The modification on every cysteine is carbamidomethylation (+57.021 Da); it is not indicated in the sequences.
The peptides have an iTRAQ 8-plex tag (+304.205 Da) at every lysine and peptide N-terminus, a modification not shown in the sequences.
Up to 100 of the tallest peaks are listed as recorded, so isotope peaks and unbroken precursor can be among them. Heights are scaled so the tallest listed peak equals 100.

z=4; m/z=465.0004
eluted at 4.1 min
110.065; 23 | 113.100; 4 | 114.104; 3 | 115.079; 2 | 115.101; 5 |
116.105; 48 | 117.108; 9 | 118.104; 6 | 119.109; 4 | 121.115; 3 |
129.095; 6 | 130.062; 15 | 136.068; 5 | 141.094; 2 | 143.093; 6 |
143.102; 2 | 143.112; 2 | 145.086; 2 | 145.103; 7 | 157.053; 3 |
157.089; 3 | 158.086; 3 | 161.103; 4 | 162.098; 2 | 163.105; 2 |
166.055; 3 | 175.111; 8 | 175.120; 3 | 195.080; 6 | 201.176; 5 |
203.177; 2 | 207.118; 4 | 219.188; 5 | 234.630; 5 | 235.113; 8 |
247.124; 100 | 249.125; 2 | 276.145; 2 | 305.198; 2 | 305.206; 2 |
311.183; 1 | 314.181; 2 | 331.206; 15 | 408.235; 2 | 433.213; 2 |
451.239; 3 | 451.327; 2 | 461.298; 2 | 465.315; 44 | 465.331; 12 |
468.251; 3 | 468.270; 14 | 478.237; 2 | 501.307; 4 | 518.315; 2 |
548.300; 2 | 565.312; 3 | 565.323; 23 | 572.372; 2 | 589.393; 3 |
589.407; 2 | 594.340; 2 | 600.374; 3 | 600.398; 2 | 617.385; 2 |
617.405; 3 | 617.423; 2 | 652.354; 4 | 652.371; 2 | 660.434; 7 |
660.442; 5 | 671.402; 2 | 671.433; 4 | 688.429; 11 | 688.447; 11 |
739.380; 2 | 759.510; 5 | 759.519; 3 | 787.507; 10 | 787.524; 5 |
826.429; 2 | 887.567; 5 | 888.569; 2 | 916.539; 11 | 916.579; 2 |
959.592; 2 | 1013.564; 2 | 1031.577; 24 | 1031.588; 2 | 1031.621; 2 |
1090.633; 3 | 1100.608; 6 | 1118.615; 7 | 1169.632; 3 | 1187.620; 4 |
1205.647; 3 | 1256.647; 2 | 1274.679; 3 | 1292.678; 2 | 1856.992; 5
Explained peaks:
ion	m/z
tag reporter	114.104
tag reporter	115.101
tag reporter	116.105
tag reporter	117.108
tag reporter	118.104
tag reporter	119.109
tag reporter	121.115
y1+	175.120
y8+++	276.145
y3-NH3+	314.181
y3+	331.206
y4-NH3+	451.239
y4+	468.270
b2-NH3+	501.307
y5-NH3+	548.300
y5+	565.323
a3+	589.407
b3-NH3+	600.374
b3+	617.405
y6+	652.354
b4+	688.447
y7+	739.380
a5+	759.519
b5+	787.507
y8+	826.429
b7-H2O+	1013.564
b7+	1031.577
b8-H2O+	1100.608
b8+	1118.615
b9-H2O+	1187.620
b9+	1205.647
b10-H2O+	1274.679
b10+	1292.678
precursor+	1856.992
Peptide: RGVAVEDSSSPHGVR
Estimated confidence: 0.99
Other possibilities: n/a
Elemental formula: C70[13C]7H129N26[15N]O26; Monoisotopic mass: 1855.9807 Da; Precursor mass error: -4.4 ppm; Matched intensity: 37%; Bonds covered: 10 of 14; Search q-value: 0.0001; Observed mass: 1855.972 Da

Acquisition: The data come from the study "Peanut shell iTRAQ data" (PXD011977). The sample analysed here came from Arachis hypogaea. For digestion, trypsin was used. The spectra were recorded on TripleTOF 5600.